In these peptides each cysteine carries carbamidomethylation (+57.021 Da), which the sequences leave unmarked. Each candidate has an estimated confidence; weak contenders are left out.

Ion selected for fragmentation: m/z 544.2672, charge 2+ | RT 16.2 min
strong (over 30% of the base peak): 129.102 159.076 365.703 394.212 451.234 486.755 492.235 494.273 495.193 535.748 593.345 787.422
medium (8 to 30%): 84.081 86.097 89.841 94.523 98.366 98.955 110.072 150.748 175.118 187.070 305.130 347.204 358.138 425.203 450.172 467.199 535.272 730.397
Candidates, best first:
#1 DANGHVFATR (prob. 99%)
PTMs: none; Bonds covered: 8 of 9; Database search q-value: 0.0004; From protein: 40S ribosomal protein S4 (PSYICH_LOCUS8895, A0A9P0CVN0); Position in protein: 212-221; Taxon: Psylliodes chrysocephalus
Ion assignments: 494.273 is y4+, 593.345 is y5+, 535.748 is prec-NH3++, 451.234 is y8++, 495.193 is b5+, 159.076 is a2+, 486.755 is y9++, 787.422 is y7+, 365.703 is y6++, 394.212 is y7++, 347.204 is y3+, 730.397 is y6+, 467.199 is a5+, 110.072 is H immonium, 175.118 is y1+, 358.138 is b4+, 187.070 is b2+

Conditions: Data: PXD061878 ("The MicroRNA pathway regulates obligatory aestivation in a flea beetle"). The material is from Psylliodes chrysocephalus. The sample: material: whole body, adult females (pool of 4). Protease for the digest: trypsin. Measured on Q Exactive (HCD).